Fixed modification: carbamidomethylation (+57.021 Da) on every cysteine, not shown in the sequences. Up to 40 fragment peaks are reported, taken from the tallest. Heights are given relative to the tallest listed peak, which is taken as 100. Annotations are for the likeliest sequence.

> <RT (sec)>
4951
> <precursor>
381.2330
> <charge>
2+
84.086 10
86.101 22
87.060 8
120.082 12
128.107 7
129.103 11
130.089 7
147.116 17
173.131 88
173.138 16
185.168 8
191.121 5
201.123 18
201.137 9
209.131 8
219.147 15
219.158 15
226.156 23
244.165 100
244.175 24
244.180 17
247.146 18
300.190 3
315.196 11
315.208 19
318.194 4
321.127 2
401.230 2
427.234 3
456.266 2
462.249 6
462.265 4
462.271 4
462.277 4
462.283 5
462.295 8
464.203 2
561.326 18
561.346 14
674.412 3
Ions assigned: 120.08 = imm(F); 129.10 = y1-H2O; 130.09 = y1-NH3; 147.12 = y1; 173.13 = a2; 201.12 = b2; 219.15 = VF-CO internal; 226.16 = y2-H2O; 244.17 = y2; 247.15 = VF internal; 300.19 = b3; 315.21 = y3; 462.27 = y4; 561.35 = y5; 674.41 = y6
Match: SLVFAPK
Certainty: firm
Modified residues: none
Elemental formula: C37H60N8O9
Precursor mass error: +4.1 ppm
Matched intensity: 62%
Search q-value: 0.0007
Protein: Dihydroorotate dehydrogenase (quinone) (pyrD, O25655)
Stretches of unproven order: none

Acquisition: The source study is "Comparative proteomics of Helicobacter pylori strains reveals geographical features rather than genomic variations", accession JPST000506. Protease: trypsin.